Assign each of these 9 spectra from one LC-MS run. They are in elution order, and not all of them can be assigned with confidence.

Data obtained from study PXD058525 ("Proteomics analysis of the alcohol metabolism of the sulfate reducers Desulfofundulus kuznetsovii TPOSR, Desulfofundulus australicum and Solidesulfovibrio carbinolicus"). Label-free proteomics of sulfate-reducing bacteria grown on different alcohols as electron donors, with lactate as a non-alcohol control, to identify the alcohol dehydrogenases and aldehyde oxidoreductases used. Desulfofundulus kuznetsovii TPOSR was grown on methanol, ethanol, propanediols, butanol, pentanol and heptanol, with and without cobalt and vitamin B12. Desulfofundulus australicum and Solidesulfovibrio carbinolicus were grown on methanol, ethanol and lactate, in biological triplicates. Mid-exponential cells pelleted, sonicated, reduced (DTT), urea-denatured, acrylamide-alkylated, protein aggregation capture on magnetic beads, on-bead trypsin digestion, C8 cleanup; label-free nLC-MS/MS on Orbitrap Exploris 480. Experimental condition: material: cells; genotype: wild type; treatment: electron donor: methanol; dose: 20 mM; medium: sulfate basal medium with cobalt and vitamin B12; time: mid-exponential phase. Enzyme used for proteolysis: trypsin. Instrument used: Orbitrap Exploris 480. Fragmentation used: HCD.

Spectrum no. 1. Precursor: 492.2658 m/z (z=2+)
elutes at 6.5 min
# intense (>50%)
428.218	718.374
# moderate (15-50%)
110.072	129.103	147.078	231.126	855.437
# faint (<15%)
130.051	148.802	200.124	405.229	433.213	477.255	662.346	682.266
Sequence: KHGQGAVMR
Probability: 80%
Competing matches: nothing close
Observed mass: 982.517 Da
Peak identities: 428.218: y8²⁺; 718.374: y7; 110.072: immonium H; 855.437: y8; 405.229: y3

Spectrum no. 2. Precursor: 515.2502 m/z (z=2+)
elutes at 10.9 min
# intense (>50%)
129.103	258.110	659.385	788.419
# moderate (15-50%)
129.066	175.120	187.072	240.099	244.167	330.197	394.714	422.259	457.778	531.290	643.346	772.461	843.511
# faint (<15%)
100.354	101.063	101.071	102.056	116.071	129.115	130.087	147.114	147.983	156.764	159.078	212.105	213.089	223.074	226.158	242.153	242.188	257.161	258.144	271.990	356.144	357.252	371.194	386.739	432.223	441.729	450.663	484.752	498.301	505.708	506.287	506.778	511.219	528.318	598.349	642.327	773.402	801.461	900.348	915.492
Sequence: EQEDGNLPK
Probability: 95%
Competing matches: nothing close
Calculated mass: 1028.4775 Da; Intensity explained: 32%; Protein match: DNA mismatch repair protein MutS (mutS, A0A4P6HQQ4); Observed mass: 1028.486 Da
Peak identities: 129.103: y1-H2O; 258.110: b2; 244.167: y2; 240.099: b2-H2O; 643.346: y6; 147.114: y1; 528.318: y5; 102.056: a1; 130.087: y1-NH3; 357.252: y3; 226.158: y2-H2O; 101.071: immonium Q

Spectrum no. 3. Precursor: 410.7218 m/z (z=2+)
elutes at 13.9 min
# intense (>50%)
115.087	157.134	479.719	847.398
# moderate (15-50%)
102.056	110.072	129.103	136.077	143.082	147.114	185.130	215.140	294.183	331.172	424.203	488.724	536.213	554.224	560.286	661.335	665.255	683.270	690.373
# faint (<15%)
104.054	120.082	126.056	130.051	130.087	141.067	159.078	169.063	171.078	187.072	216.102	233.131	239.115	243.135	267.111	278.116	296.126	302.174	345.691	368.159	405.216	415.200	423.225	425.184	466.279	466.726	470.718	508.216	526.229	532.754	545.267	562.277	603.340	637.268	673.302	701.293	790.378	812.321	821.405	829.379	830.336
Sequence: unassigned
Observed mass: 819.429 Da
A peptide near this m/z would explain some peaks: AAIEGETHEFK [z=3] - 143.082: b2; 147.114: y1; 294.183: y2; 423.225: y3; 560.286: y4; 661.335: y5; 790.378: y6; 847.398: y7

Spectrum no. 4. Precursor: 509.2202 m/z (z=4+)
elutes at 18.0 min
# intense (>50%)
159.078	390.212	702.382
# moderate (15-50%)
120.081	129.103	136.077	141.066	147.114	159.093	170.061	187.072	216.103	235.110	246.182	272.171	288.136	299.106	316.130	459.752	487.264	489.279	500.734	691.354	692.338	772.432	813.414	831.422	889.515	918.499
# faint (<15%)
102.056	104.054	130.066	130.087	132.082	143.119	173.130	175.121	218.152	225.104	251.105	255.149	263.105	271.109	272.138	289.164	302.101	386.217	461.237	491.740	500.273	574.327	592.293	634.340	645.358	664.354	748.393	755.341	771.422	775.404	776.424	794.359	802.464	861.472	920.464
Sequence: unassigned
Observed mass: 2032.852 Da

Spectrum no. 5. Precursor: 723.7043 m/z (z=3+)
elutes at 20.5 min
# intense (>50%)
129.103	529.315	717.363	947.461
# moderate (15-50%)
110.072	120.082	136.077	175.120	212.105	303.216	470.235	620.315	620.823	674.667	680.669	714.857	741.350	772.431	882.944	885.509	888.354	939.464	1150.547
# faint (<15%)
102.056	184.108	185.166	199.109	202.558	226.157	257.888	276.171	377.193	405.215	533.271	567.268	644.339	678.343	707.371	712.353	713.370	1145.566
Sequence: unknown
Observed mass: 2168.091 Da

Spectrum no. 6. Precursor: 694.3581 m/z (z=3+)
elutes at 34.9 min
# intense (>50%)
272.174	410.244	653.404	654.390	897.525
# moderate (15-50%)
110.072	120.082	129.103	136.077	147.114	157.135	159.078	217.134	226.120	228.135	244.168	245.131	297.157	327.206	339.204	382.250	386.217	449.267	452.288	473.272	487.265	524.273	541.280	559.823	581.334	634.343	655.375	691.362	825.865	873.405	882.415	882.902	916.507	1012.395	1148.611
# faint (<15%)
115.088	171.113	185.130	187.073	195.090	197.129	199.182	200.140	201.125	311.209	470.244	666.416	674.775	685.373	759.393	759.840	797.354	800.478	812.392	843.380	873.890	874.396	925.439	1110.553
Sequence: no confident match
Observed mass: 2080.052 Da

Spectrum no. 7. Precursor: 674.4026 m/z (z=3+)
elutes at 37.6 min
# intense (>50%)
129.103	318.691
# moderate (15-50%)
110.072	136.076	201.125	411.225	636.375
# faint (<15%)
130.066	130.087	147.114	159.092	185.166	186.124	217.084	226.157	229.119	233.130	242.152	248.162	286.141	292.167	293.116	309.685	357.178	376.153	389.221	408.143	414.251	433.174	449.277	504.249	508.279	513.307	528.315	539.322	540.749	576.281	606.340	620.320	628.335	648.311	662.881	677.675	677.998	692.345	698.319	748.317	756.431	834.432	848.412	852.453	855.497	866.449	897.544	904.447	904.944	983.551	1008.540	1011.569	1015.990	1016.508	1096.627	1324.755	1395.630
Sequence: not identified
Observed mass: 2020.186 Da

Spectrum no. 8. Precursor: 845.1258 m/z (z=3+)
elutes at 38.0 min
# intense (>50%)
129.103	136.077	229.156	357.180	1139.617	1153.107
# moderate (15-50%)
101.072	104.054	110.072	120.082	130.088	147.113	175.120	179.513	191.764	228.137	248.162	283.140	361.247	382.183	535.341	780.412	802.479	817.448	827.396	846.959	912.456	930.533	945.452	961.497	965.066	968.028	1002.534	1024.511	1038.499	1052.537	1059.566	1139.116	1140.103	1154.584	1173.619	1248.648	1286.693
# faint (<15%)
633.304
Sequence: unknown
Observed mass: 2532.356 Da

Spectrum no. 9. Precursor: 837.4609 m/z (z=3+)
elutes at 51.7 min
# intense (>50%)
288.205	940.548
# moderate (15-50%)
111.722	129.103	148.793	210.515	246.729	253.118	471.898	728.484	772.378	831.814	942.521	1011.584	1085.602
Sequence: unknown
Observed mass: 2509.361 Da